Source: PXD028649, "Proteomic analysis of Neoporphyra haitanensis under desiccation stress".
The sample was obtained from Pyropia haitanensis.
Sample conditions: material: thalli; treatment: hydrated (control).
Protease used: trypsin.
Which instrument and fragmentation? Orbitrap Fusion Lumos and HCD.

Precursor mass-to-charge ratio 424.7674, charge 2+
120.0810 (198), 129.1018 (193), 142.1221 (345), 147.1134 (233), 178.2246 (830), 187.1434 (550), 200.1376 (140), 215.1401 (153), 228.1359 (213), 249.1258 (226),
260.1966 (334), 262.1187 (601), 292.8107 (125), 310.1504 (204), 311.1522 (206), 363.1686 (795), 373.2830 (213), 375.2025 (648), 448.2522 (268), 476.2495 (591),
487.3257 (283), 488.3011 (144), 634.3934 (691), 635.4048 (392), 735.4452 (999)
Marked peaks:
- 120.08: immonium F
- 129.10: y1-H2O
- 147.11: y1
- 187.14: a2
- 215.14: b2
- 228.14: internal NL
- 249.13: internal TF
- 260.20: y2
- 262.12: internal FN
- 363.17: internal TFN
- 373.28: y3
- 375.20: internal FNL
- 476.25: b4
- 487.33: y4
- 634.39: y5
- 735.45: y6
Interpretation: ITFNLIK
Confidence: firm
PTMs: none; Chemical formula: C41H69N9O10; Theoretical neutral mass: 847.5167 Da; Precursor mass error: +4.1 ppm; Share of listed intensity explained: 72%; Cleavages seen: 6 of 6; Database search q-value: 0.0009; Protein: Uncharacterized protein (I4F81_012465, A0ACC3CI98); Neutral mass: 847.520 Da; Order not shown by the fragments: none